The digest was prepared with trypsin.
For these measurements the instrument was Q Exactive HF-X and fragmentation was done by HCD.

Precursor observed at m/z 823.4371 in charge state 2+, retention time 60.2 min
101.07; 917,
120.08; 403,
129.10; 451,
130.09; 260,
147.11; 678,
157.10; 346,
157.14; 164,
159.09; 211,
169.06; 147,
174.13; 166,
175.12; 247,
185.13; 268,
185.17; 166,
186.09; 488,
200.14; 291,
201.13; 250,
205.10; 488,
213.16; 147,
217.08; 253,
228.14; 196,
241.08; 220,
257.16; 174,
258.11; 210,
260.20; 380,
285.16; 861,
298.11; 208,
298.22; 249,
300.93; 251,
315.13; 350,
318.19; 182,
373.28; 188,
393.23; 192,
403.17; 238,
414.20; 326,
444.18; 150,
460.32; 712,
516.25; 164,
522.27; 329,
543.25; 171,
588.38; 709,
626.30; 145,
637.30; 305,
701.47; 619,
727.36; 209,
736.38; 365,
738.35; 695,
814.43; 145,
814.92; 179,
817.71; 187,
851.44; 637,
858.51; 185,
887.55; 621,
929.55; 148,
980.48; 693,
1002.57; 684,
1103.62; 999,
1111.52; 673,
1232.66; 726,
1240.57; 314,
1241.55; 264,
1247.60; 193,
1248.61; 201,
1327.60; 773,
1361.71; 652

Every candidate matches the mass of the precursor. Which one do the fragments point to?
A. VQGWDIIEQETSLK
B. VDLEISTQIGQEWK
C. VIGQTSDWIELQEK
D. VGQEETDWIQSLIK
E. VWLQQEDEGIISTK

Choice D, VGQEETDWIQSLIK. Count the b and y ions that match: 5 for A, 1 for B, 3 for C, 15 for D and 2 for E.

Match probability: 0.99
Annotated peaks: 101.07 imm Q, 129.10 a2, 130.09 y1-NH3, 147.11 y1, 157.10 b2, 159.09 imm W, 186.09 internal GQ, 201.13 internal SL, 217.08 internal TD, 257.16 a3, 258.11 internal QE, 260.20 y2, 285.16 b3, 315.13 internal GQE, 373.28 y3, 403.17 internal TDW, 414.20 b4, 444.18 internal GQEE, 460.32 y4, 516.25 internal TDWI, 543.25 b5, 588.38 y5, 701.47 y6, 736.38 y12-H2O²⁺, 814.43 precursor-H2O²⁺, 814.92 precursor-NH3²⁺, 887.55 y7, 1002.57 y8, 1103.62 y9, 1232.66 y10, 1361.71 y11
Probable second peptide in the scan: FGISEMEITDEAFR/2 at m/z 822.90, with 175.12 y1, 205.10 b2, 318.19 b3, 393.23 y3, 522.27 y4, 637.30 y5, 738.35 y6, 851.44 y7, 980.48 y8, 1111.52 y9, 1240.57 y10, 1327.60 y11